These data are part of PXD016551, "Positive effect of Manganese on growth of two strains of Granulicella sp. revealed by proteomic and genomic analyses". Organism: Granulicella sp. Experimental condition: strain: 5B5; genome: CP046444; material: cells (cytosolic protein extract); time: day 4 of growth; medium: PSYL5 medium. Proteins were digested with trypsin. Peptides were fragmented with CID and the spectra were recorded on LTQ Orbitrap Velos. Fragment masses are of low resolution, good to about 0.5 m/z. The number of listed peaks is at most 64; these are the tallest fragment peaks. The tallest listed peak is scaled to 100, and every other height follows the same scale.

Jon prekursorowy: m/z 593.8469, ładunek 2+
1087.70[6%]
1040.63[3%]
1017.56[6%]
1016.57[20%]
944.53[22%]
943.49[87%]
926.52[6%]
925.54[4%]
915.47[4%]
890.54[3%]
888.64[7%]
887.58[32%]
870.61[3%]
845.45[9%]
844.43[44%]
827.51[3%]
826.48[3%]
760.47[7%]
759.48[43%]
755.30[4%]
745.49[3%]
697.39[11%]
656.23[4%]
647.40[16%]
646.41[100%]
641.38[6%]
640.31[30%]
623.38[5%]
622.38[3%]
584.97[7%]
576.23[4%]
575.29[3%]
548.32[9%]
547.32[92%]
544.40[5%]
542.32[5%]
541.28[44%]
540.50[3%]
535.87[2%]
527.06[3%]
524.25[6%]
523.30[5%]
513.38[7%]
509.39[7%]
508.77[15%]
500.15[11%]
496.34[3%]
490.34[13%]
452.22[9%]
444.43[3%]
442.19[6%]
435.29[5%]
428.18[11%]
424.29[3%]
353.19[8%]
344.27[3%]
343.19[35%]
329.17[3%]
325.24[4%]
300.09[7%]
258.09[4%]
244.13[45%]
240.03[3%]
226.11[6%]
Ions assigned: no ion series assigned
Peptide: no reliable match